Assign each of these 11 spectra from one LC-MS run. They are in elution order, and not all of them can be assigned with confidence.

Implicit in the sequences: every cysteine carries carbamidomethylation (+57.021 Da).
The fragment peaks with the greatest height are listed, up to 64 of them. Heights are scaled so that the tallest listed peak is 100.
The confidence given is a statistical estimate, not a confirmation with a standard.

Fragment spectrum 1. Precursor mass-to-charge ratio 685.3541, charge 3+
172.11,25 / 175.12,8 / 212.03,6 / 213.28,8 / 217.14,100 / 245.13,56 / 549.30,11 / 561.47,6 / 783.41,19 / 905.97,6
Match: MLIEAGRPSTGSAPHSSVTR (uncertain, 60%)
What each peak is:
172.11,25 = unassigned / 175.12,8 = y1 / 212.03,6 = unassigned / 213.28,8 = unassigned / 217.14,100 = a2 / 245.13,56 = b2 / 549.30,11 = y5 / 561.47,6 = unassigned / 783.41,19 = y7 / 905.97,6 = unassigned

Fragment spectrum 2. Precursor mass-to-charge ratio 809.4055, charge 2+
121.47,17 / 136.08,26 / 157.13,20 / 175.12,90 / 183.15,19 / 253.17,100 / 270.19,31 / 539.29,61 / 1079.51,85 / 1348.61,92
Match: LRPGDAVSYGYTYR (uncertain, 60%)
What each peak is:
121.47,17 = unassigned / 136.08,26 = immonium Y / 157.13,20 = unassigned / 175.12,90 = y1 / 183.15,19 = unassigned / 253.17,100 = b2-NH3 / 270.19,31 = b2 / 539.29,61 = b5 / 1079.51,85 = y9 / 1348.61,92 = y12

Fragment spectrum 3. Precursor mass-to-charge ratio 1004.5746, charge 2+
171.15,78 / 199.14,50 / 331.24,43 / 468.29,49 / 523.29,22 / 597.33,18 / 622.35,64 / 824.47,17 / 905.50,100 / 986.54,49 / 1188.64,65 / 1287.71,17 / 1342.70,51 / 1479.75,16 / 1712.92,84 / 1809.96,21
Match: VVPPGTGIVHQVNIEHLAK (probable, 90%)
Intensity explained: 73%
Order not shown by the fragments: P4-I8, H10-V12, N13-I14, L17-K19
What each peak is:
171.15,78 = a2 / 199.14,50 = b2 / 331.24,43 = y3 / 468.29,49 = y4 / 523.29,22 = internal PPGTGI / 597.33,18 = y5 / 622.35,64 = unassigned / 824.47,17 = y7 / 905.50,100 = y17²⁺ / 986.54,49 = unassigned / 1188.64,65 = y10 / 1287.71,17 = y11 / 1342.70,51 = unassigned / 1479.75,16 = unassigned / 1712.92,84 = y16 / 1809.96,21 = unassigned

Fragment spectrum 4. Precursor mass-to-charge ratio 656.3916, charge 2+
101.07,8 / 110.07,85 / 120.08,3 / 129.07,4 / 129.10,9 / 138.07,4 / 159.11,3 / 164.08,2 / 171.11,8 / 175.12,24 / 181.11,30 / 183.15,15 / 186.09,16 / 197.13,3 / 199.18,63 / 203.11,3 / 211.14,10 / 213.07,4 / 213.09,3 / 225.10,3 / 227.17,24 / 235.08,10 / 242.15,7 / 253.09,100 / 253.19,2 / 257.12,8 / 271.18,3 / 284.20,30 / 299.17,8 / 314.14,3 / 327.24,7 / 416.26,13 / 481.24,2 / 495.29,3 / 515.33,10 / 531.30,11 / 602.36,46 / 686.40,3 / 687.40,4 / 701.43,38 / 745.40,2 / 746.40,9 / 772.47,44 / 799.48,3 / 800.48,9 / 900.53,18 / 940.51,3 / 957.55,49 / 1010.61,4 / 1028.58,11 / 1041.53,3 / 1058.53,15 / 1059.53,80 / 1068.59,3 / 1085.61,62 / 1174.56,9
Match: LLGAGQAVSVAAVR (secure, 99%)
Intensity explained: 52%
Order not shown by the fragments: A11-V13
What each peak is:
101.07,8 = immonium Q / 110.07,85 = unassigned / 120.08,3 = unassigned / 129.07,4 = internal GA / 129.10,9 = unassigned / 138.07,4 = unassigned / 159.11,3 = unassigned / 164.08,2 = unassigned / 171.11,8 = internal LG / 175.12,24 = y1 / 181.11,30 = unassigned / 183.15,15 = unassigned / 186.09,16 = internal GQ / 197.13,3 = unassigned / 199.18,63 = a2 / 203.11,3 = unassigned / 211.14,10 = unassigned / 213.07,4 = unassigned / 213.09,3 = unassigned / 225.10,3 = unassigned / 227.17,24 = b2 / 235.08,10 = unassigned / 242.15,7 = internal LGA / 253.09,100 = unassigned / 253.19,2 = unassigned / 257.12,8 = internal AGQ / 271.18,3 = unassigned / 284.20,30 = b3 / 299.17,8 = internal QAV / 314.14,3 = unassigned / 327.24,7 = unassigned / 416.26,13 = y4 / 481.24,2 = unassigned / 495.29,3 = unassigned / 515.33,10 = y5 / 531.30,11 = unassigned / 602.36,46 = y6 / 686.40,3 = unassigned / 687.40,4 = unassigned / 701.43,38 = y7 / 745.40,2 = unassigned / 746.40,9 = unassigned / 772.47,44 = y8 / 799.48,3 = unassigned / 800.48,9 = unassigned / 900.53,18 = y9 / 940.51,3 = y10-NH3 / 957.55,49 = y10 / 1010.61,4 = unassigned / 1028.58,11 = y11 / 1041.53,3 = unassigned / 1058.53,15 = unassigned / 1059.53,80 = unassigned / 1068.59,3 = y12-NH3 / 1085.61,62 = y12 / 1174.56,9 = unassigned

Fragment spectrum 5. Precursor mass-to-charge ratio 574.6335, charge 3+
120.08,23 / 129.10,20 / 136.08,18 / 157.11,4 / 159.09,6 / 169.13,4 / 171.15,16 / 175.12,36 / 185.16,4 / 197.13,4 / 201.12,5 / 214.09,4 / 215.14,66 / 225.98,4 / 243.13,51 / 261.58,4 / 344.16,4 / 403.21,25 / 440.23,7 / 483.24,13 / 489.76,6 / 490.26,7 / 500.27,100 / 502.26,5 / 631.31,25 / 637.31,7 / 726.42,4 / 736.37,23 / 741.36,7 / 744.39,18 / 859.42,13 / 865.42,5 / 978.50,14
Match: LEVLRDHDLMPPMR (secure, 99%)
Intensity explained: 69%
Order not shown by the fragments: L1-E2, V3-D6, P12-M13
What each peak is:
120.08,23 = unassigned / 129.10,20 = unassigned / 136.08,18 = unassigned / 157.11,4 = y1-H2O / 159.09,6 = unassigned / 169.13,4 = unassigned / 171.15,16 = unassigned / 175.12,36 = y1 / 185.16,4 = unassigned / 197.13,4 = unassigned / 201.12,5 = unassigned / 214.09,4 = unassigned / 215.14,66 = a2 / 225.98,4 = unassigned / 243.13,51 = b2 / 261.58,4 = unassigned / 344.16,4 = unassigned / 403.21,25 = y3 / 440.23,7 = unassigned / 483.24,13 = y4-NH3 / 489.76,6 = b8²⁺ / 490.26,7 = b8²⁺ iso1 / 500.27,100 = y4 / 502.26,5 = unassigned / 631.31,25 = y5 / 637.31,7 = unassigned / 726.42,4 = b6 / 736.37,23 = unassigned / 741.36,7 = unassigned / 744.39,18 = y6 / 859.42,13 = y7 / 865.42,5 = unassigned / 978.50,14 = b8

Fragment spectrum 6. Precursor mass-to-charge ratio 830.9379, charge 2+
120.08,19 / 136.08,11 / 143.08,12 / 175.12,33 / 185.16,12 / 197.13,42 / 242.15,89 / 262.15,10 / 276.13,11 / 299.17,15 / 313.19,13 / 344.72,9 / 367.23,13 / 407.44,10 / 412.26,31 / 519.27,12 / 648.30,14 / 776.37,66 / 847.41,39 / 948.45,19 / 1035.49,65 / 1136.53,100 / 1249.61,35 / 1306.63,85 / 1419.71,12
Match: AAVIGLTSTAGAEWASR (secure, 99%)
Intensity explained: 80%
Order not shown by the fragments: G11-A12, W14-A15
What each peak is:
120.08,19 = unassigned / 136.08,11 = unassigned / 143.08,12 = b2 / 175.12,33 = y1 / 185.16,12 = unassigned / 197.13,42 = unassigned / 242.15,89 = b3 / 262.15,10 = y2 / 276.13,11 = unassigned / 299.17,15 = unassigned / 313.19,13 = unassigned / 344.72,9 = unassigned / 367.23,13 = unassigned / 407.44,10 = unassigned / 412.26,31 = b5 / 519.27,12 = y4 / 648.30,14 = y5 / 776.37,66 = y7 / 847.41,39 = y8 / 948.45,19 = y9 / 1035.49,65 = y10 / 1136.53,100 = y11 / 1249.61,35 = y12 / 1306.63,85 = y13 / 1419.71,12 = y14

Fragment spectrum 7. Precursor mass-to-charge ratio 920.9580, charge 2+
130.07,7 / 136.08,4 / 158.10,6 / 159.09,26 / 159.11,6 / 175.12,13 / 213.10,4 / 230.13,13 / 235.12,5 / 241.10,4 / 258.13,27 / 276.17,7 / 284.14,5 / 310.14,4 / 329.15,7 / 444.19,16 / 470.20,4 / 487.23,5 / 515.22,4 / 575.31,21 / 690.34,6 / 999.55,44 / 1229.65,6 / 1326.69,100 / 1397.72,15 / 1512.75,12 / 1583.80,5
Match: WAADAPTEPIVDLGETR (secure, 99%)
Intensity explained: 85%
Order not shown by the fragments: W1-A2, T7-E8, P9-V11, L13-E15
What each peak is:
130.07,7 = unassigned / 136.08,4 = unassigned / 158.10,6 = unassigned / 159.09,26 = immonium W / 159.11,6 = unassigned / 175.12,13 = y1 / 213.10,4 = unassigned / 230.13,13 = a2 / 235.12,5 = unassigned / 241.10,4 = unassigned / 258.13,27 = b2 / 276.17,7 = y2 / 284.14,5 = unassigned / 310.14,4 = unassigned / 329.15,7 = unassigned / 444.19,16 = b4 / 470.20,4 = unassigned / 487.23,5 = a5 / 515.22,4 = b5 / 575.31,21 = y5 / 690.34,6 = y6 / 999.55,44 = y9 / 1229.65,6 = y11 / 1326.69,100 = y12 / 1397.72,15 = y13 / 1512.75,12 = y14 / 1583.80,5 = y15

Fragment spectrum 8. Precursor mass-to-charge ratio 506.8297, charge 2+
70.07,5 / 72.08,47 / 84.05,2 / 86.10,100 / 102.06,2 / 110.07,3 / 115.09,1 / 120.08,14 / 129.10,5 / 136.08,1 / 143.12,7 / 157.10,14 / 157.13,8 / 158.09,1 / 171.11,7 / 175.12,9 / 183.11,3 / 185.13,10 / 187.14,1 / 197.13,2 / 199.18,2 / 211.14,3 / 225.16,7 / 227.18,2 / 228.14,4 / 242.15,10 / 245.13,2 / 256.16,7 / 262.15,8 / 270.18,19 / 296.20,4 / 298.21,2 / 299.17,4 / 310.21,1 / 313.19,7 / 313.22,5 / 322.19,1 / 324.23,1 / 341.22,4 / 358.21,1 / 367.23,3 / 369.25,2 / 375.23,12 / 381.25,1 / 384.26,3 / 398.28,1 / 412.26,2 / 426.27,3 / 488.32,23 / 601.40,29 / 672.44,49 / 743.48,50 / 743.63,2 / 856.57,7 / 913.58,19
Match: VGLAALLLSR (secure, 99%)
Intensity explained: 87%
Order not shown by the fragments: none
What each peak is:
70.07,5 = unassigned / 72.08,47 = immonium V / 84.05,2 = unassigned / 86.10,100 = immonium L/I / 102.06,2 = unassigned / 110.07,3 = unassigned / 115.09,1 = unassigned / 120.08,14 = unassigned / 129.10,5 = a2 / 136.08,1 = unassigned / 143.12,7 = internal GL-CO / 157.10,14 = b2 / 157.13,8 = internal LA-CO / 158.09,1 = y1-NH3 / 171.11,7 = internal GL / 175.12,9 = y1 / 183.11,3 = unassigned / 185.13,10 = internal LA / 187.14,1 = unassigned / 197.13,2 = unassigned / 199.18,2 = internal LL-CO / 211.14,3 = unassigned / 225.16,7 = unassigned / 227.18,2 = internal LL / 228.14,4 = unassigned / 242.15,10 = internal GLA / 245.13,2 = y2-NH3 / 256.16,7 = internal LAA / 262.15,8 = y2 / 270.18,19 = b3 / 296.20,4 = unassigned / 298.21,2 = internal ALL / 299.17,4 = unassigned / 310.21,1 = unassigned / 313.19,7 = internal GLAA / 313.22,5 = a4 / 322.19,1 = unassigned / 324.23,1 = unassigned / 341.22,4 = b4 / 358.21,1 = y3-NH3 / 367.23,3 = unassigned / 369.25,2 = internal LAAL / 375.23,12 = y3 / 381.25,1 = unassigned / 384.26,3 = a5 / 398.28,1 = unassigned / 412.26,2 = b5 / 426.27,3 = unassigned / 488.32,23 = y4 / 601.40,29 = y5 / 672.44,49 = y6 / 743.48,50 = y7 / 743.63,2 = unassigned / 856.57,7 = y8 / 913.58,19 = y9

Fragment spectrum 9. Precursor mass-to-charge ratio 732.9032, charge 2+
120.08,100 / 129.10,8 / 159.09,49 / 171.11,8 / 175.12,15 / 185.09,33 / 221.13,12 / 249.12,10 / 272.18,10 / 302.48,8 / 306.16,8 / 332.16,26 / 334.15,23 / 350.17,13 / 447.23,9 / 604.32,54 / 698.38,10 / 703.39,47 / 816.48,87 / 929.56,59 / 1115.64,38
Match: TTFWIIVPQGFR (secure, 99%)
Intensity explained: 92%
Order not shown by the fragments: T1-F3, P8-F11
What each peak is:
120.08,100 = immonium F / 129.10,8 = unassigned / 159.09,49 = immonium W / 171.11,8 = unassigned / 175.12,15 = y1 / 185.09,33 = b2-H2O / 221.13,12 = internal TF-CO / 249.12,10 = internal TF / 272.18,10 = unassigned / 302.48,8 = unassigned / 306.16,8 = internal FW-CO / 332.16,26 = b3-H2O / 334.15,23 = internal FW / 350.17,13 = b3 / 447.23,9 = unassigned / 604.32,54 = y5 / 698.38,10 = unassigned / 703.39,47 = y6 / 816.48,87 = y7 / 929.56,59 = y8 / 1115.64,38 = y9

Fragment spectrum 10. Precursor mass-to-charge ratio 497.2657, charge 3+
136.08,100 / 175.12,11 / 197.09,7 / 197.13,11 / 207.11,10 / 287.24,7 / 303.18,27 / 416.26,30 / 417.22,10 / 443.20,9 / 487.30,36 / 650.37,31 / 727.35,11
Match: VNPVMDALYALGAR (probable, 90%)
Intensity explained: 91%
Order not shown by the fragments: V1-A7, G12-A13
What each peak is:
136.08,100 = immonium Y / 175.12,11 = y1 / 197.09,7 = b2-NH3 / 197.13,11 = internal PV / 207.11,10 = unassigned / 287.24,7 = unassigned / 303.18,27 = y3 / 416.26,30 = y4 / 417.22,10 = unassigned / 443.20,9 = internal PVMD / 487.30,36 = y5 / 650.37,31 = y6 / 727.35,11 = b7

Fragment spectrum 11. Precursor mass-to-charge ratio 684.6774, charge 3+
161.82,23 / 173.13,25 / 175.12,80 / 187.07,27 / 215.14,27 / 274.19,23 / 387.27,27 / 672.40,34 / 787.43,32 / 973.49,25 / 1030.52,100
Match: LFDPAMALYGGEDGLDIVR (probable, 90%)
Intensity explained: 82%
Order not shown by the fragments: L1-Y9, G11-E12, G14-D16
What each peak is:
161.82,23 = unassigned / 173.13,25 = unassigned / 175.12,80 = y1 / 187.07,27 = internal GE / 215.14,27 = unassigned / 274.19,23 = y2 / 387.27,27 = y3 / 672.40,34 = y6 / 787.43,32 = y7 / 973.49,25 = y9 / 1030.52,100 = y10

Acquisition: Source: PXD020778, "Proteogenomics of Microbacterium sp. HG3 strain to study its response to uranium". Sampled organism(s): Microbacterium sp. Experimental condition: strain: HG3. Protease for the digest: trypsin. Acquisition was done on Q Exactive HF.